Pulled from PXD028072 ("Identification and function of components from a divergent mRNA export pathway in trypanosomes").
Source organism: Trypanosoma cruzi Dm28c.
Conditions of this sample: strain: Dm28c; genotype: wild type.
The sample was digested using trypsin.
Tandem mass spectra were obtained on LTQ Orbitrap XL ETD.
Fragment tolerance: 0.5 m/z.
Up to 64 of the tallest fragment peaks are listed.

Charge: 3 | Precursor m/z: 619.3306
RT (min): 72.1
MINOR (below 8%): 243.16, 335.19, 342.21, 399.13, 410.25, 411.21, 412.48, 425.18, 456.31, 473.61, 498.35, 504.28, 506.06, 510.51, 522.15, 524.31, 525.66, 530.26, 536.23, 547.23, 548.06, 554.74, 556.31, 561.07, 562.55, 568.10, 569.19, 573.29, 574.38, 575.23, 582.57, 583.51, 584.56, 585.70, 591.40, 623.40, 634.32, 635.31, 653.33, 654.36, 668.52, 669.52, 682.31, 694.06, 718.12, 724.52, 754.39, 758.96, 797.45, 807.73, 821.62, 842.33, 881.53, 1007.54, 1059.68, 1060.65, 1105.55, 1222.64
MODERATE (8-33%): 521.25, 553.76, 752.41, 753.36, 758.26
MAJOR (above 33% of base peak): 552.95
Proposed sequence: IEVPLAEPPLYLWC(cam)R (confident)
Formula: C88H134N20O22S
Error: -0.1 ppm
Explained intensity: 66%
Bond coverage: 8 of 14
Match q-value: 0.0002
Neutral mass: 1854.970 Da
Order taken from the database: I1-E2, P4-L5, A6-E7, P9-L10, W13-R15
Marked peaks:
342.21,b3
521.25,y3
522.15,y3 13C
552.95,y8 2+
634.32,y4
635.31,y4 13C
653.33,y10 2+
668.52,b12 2+
752.41,b7
753.36,b7 13C
758.26,y12 2+
797.45,y5
807.73,y13 2+
1007.54,y7
1222.64,b11